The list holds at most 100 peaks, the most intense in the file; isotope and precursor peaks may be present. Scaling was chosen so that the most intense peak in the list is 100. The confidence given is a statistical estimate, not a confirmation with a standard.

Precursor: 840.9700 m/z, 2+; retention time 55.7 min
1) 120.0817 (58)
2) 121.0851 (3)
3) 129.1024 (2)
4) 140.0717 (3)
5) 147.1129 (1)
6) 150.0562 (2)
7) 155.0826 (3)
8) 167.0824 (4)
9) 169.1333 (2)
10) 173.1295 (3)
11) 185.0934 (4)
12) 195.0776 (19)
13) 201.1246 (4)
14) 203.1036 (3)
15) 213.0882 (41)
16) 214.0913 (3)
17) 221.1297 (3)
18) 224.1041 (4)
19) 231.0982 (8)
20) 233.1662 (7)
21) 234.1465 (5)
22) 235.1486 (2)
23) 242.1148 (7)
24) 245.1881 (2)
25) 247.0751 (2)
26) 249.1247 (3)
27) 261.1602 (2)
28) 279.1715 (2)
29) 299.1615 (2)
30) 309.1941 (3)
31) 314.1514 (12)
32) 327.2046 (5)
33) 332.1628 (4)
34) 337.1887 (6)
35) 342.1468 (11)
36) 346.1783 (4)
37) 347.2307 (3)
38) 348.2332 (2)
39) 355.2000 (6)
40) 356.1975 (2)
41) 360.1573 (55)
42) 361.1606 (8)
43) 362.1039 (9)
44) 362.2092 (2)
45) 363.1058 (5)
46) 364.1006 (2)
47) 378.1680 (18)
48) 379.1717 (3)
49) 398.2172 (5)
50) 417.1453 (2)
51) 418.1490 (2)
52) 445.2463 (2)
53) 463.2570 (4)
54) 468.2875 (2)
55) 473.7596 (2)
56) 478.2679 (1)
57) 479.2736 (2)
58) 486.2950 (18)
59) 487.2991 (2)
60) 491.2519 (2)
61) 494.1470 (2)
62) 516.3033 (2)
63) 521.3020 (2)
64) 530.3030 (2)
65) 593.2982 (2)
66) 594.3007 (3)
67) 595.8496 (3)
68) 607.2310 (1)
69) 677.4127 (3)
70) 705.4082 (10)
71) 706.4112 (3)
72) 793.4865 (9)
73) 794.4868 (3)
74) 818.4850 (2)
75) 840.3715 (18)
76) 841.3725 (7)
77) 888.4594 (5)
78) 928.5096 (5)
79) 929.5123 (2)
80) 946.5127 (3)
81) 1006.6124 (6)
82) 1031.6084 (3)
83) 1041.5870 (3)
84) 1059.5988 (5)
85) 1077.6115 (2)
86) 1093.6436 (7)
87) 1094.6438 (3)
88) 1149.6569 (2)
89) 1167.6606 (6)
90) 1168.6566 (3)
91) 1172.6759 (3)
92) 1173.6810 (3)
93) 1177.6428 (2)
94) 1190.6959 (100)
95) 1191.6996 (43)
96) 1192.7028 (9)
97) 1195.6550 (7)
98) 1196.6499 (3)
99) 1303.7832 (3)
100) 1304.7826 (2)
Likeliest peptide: ETFLPSGRPPLPGSLL
Probability: 0.99
Also possible: n/a
Modified residues: none | Chemical formula: C78H125N19O22 | Precursor error: +0.5 ppm | Cleavages seen: 8 of 15 | Species: Homo sapiens | Stretches of unproven order: E1-T2, G7-R8, P9-L11, P12-S14
Peak identities:
245.1881 → y(2)
486.2950 → y(5)
793.4865 → y(8)
1006.6124 → y(10)
1093.6436 → y(11)
1190.6959 → y(12)
595.8496 → y(12)^2
1303.7832 → y(13)
231.0982 → b(2)
378.1680 → b(3)
491.2519 → b(4)
888.4594 → b(8)
1195.6550 → b(11)
468.2875 → y(5)-H2O
1172.6759 → y(12)-H2O
213.0882 → b(2)-H2O
360.1573 → b(3)-H2O
1177.6428 → b(11)-H2O
203.1036 → a(2)
463.2570 → a(4)
1167.6606 → a(11)
155.0826 → int PG
167.0824 → int PS-H2O
173.1295 → int SL-CO
185.0934 → int PS
201.1246 → int SL
221.1297 → int TF-CO
224.1041 → int PSG-H2O
233.1662 → int FL-CO
242.1148 → int PSG
249.1247 → int TF
261.1602 → int FL
355.2000 → int LPSG
362.2092 → int TFL
398.2172 → int PSGR
445.2463 → int FLPS
120.0817 → imm. F
121.0851 → imm. F 13C
214.0913 → b(2)-H2O 13C
361.1606 → b(3)-H2O 13C
379.1717 → b(3) 13C
487.2991 → y(5) 13C
794.4868 → y(8) 13C
1094.6438 → y(11) 13C
1168.6566 → a(11) 13C
1173.6810 → y(12)-H2O 13C
1191.6996 → y(12) 13C
1192.7028 → y(12) 13C2
1196.6499 → b(11) 13C
1304.7826 → y(13) 13C

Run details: The specimen is from Homo sapiens. The method of fragmentation was HCD.